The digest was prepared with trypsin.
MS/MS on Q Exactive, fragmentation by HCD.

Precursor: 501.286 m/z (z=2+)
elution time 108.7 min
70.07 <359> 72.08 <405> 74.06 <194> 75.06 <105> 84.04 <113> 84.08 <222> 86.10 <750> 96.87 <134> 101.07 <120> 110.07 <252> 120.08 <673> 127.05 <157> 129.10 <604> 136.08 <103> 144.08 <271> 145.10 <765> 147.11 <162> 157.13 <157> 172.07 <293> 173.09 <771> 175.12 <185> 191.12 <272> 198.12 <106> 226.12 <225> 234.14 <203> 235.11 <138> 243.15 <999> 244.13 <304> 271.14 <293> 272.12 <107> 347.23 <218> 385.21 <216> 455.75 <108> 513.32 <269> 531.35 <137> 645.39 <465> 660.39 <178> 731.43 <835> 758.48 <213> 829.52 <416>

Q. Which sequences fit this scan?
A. [Carbamidomethyl]-NVAEAIISK
Posterior probability: 85%
Not ruled out: none in contention

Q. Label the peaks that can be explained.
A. 147.11 [y1] | 234.14 [y2] | 347.23 [y3] | 531.35 [y5] | 660.39 [y6] | 731.43 [y7] | 172.07 [b1] | 271.14 [b2] | 129.10 [y1-H2O] | 144.08 [a1] | 243.15 [a2] | 272.12 [internal AEA] | 385.21 [internal AEAI] | 72.08 [immonium V] | 84.04 [immonium E-H2O] | 84.08 [immonium K-NH3] | 86.10 [immonium L/I]

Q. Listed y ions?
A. y1, y2, y3, y5, y6 and y7.